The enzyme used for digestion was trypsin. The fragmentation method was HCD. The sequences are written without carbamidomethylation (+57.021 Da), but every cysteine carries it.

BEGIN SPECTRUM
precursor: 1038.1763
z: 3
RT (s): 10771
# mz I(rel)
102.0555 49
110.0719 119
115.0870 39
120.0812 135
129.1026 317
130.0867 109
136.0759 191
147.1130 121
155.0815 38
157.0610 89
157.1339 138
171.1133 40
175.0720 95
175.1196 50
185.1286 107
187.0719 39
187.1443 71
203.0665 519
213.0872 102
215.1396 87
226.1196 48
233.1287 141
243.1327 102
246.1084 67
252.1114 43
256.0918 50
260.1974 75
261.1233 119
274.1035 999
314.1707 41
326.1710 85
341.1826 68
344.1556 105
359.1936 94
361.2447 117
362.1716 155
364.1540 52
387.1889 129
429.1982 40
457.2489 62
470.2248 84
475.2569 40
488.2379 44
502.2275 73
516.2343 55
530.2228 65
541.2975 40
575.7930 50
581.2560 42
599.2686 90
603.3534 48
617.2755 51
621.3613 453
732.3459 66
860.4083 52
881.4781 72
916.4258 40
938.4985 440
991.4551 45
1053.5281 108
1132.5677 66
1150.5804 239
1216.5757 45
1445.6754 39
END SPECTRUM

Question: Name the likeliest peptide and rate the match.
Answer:
#1 SDALETLGFLNHYQMKNPN(+0.98)GPYPYTLK: 0.99

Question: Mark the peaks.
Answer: E immonium 102.0555 | H immonium 110.0719 | F immonium 120.0812 | y1-H2O 129.1026 | y1-NH3 130.0867 | Y immonium 136.0759 | y1 147.1130 | GP internal 155.0815 | AL-CO internal 157.1339 | LG internal 171.1133 | a2 175.0720 | AL internal 185.1286 | DA internal 187.0719 | TL-CO internal 187.1443 | b2 203.0665 | PN(+0.98) internal 213.0872 | TL internal 215.1396 | PY-CO internal 233.1287 | LE internal 243.1327 | a3 246.1084 | NH internal 252.1114 | b3-H2O 256.0918 | y2 260.1974 | PY internal 261.1233 | b3 274.1035 | ALE internal 314.1707 | a4 359.1936 | y3 361.2447 | PYT internal 362.1716 | b4 387.1889 | DALE internal 429.1982 | PYTL internal 475.2569 | a5 488.2379 | b5 516.2343 | PN(+0.98)GPY internal 530.2228 | y10^2 575.7930 | b6-H2O 599.2686 | y5-H2O 603.3534 | b6 617.2755 | y5 621.3613 | y7 881.4781 | y8 938.4985 | y9 1053.5281 | y10-H2O 1132.5677 | y10 1150.5804

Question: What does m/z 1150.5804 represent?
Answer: Assignment for m/z 1150.5804: y10, i.e. the last 10 residues (PNGPYPYTLK), charge 1+.

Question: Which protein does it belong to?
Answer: Heterogeneous nuclear ribonucleoprotein L (HNRNPL, P14866), residues 553 to 579.